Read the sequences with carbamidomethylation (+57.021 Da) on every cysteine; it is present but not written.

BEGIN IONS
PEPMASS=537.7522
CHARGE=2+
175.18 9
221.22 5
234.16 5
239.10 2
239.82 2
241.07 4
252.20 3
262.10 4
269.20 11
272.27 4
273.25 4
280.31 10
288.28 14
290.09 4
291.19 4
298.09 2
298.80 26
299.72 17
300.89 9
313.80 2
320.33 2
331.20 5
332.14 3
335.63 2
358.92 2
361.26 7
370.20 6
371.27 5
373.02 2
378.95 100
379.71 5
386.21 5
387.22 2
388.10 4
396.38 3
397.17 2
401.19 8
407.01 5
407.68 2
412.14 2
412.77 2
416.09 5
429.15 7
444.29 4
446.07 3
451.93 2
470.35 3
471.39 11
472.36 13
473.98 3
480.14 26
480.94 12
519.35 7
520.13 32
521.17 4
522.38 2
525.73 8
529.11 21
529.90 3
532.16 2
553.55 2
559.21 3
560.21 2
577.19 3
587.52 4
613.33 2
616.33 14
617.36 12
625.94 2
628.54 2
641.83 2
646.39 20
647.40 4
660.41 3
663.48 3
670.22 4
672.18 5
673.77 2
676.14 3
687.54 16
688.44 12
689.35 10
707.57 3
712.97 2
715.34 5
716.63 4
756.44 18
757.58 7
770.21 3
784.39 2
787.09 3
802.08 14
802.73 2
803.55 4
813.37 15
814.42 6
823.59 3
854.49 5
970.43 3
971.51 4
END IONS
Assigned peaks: {"175.18": "y1 +R", "288.28": "y2 +L", "401.19": "y3 +L", "616.33": "y5 +QS", "687.54": "y6 +A", "854.49": "y7 +S(+79.97)", "221.22": "b2 +YG", "388.10": "b3 +S(+79.97)", "470.35": "y4-H2O", "471.39": "y4-NH3", "756.44": "y7-H3PO4", "378.95": "y7-H3PO4^2", "813.37": "y8-H3PO4", "290.09": "b3-H3PO4", "370.20": "b3-H2O", "361.26": "b4-H3PO4", "529.11": "p-H2O^2", "757.58": "y7-H3PO4 13C", "814.42": "y8-H3PO4 13C"}
Peptide call: YGS(+79.97)AQSLLR
P(correct): 99%
Modifications: phosphorylation on S3
Formula: C43H72N13O17P
Calculated monoisotopic mass: 1073.4907 Da
Precursor error: -0.8 ppm
Bond coverage: 6 of 8
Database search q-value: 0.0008
Observed mass: 1073.490 Da

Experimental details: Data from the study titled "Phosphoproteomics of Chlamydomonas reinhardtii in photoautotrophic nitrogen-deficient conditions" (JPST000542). Sample details: organism: Chlamydomonas reinhardtii; material: cells; genotype: tar1-1 mutant; medium: photoautotrophic, nitrogen-deficient, air with 5% CO2. Proteins were cut into peptides with trypsin. Spectrometer: LTQ Orbitrap. Low-resolution MS/MS; allow 0.5 m/z on fragment masses.